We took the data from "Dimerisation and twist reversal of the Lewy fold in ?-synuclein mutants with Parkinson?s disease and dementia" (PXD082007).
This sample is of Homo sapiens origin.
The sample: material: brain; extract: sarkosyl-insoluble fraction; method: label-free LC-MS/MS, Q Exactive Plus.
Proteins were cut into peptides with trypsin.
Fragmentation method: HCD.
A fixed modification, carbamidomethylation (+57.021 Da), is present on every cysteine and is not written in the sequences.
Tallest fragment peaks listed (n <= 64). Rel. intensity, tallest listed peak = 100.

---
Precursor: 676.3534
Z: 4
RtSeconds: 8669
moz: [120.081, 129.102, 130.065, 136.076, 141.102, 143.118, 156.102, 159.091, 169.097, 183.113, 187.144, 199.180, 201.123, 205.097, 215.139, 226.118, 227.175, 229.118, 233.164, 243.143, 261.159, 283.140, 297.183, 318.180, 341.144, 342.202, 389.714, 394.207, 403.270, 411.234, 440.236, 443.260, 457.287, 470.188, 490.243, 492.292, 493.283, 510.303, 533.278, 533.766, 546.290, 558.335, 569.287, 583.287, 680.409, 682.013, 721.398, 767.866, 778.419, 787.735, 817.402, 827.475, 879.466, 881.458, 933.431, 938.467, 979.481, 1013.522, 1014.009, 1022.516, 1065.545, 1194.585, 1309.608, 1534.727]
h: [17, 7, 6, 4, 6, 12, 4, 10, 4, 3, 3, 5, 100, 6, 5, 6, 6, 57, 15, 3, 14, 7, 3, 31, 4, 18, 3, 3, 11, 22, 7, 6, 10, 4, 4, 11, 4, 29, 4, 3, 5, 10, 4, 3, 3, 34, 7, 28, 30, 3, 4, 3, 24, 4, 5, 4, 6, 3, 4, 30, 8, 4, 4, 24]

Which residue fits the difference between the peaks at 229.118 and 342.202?
The step is 113.084; leucine or isoleucine (L/I) has residue mass 113.084 and matches it.

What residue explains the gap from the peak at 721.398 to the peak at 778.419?
Gap: 57.021 | Match: glycine (G) | Residue mass: 57.021

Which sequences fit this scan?
DILFGIPANKVPQDEWTGYTPRGK, probability 0.99

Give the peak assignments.
y(4) (457.287); y(5) +T (558.335); y(6) +Y (721.398); y(7) +G (778.419); y(7)²⁺ (389.714); y(8) +T (879.466); y(8)²⁺ (440.236); y(9) +W (1065.545); y(9)²⁺ (533.278); y(10) +E (1194.585); y(11) +D (1309.608); y(13) +PQ (1534.727); y(13)²⁺ (767.866); y(14)²⁺ +V (817.402); y(16)²⁺ +NK (938.467); y(18)²⁺ +PA (1022.516); y(18)³⁺ (682.013); y(21)³⁺ +FGI (787.735); b(2) +DI (229.118); b(3) +L (342.202); b(5) +FG (546.290); y(1)-H2O (129.102); y(18)-NH3²⁺ (1014.009); a(2) (201.123); int PA-CO (141.102); int PA (169.097); int IL-CO (199.180); int FG (205.097); int PQ (226.118); int IL (227.175); int LF-CO (233.164); int NK (243.143); int LF (261.159); int PAN (283.140); int LFG (318.180); int PQD (341.144); int PANK (411.234); int PQDE (470.188); int PANKV (510.303); F immonium (120.081); Y immonium (136.076); W immonium (159.091)

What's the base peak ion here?
For m/z 201.123, the assignment is a(2): the first 2 residues (DI), charge 1+, minus CO.

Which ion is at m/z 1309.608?
The peak at m/z 1309.608 belongs to y(11), i.e. the last 11 residues (DEWTGYTPRGK), charge 1+.

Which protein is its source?
Isoform 2 of Disks large-associated protein 1 (DLGAP1, O14490-2), residues 8 to 31; it is shared, with other genes numbering 2.

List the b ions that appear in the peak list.
b2, b3 and b5.